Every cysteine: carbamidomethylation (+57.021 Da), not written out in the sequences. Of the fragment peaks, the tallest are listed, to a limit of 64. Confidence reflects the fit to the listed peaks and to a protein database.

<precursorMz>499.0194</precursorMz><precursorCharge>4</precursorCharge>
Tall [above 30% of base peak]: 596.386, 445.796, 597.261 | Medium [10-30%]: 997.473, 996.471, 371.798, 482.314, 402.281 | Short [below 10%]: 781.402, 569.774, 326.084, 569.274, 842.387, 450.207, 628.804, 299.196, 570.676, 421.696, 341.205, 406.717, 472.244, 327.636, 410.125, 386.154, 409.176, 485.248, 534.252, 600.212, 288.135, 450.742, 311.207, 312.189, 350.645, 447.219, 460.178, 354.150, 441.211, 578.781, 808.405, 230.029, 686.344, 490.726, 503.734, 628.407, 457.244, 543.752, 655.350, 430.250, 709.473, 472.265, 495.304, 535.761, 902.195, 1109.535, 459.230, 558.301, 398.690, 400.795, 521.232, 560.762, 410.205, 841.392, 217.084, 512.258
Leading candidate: DTKDHPFGVWTLPPVKR - 90%
Formula: C93H141N25O24; Theoretical neutral mass: 1992.0581 Da; Error: -4.8 ppm; Matched intensity: 34%; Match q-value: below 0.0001; Source protein: Methyltransferase (CCNA_02340, A0A0H3CA74); Species: Caulobacter vibrioides; Precursor neutral mass: 1992.048 Da; Order not shown by the fragments: D1-T2, K3-H5, P6-F7, G8-V9, W10-T11, V15-R17
Peak assignments: 217.084 [b2]; 312.189 [internal TLP]; 402.281 [y3]; 482.314 [y4-NH3]; 490.726 [b9-NH3 2+]; 596.386 [y5]; 597.261 [b5]; 709.473 [y6]; 841.392 [b7]; 997.473 [b9]

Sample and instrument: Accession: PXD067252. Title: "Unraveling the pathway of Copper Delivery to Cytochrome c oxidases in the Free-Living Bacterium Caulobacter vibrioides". Sampled organism(s): Caulobacter vibrioides NA1000. Experimental condition: strain: NA1000; material: whole cells. Digestion was done with trypsin. Which instrument? timsTOF Pro.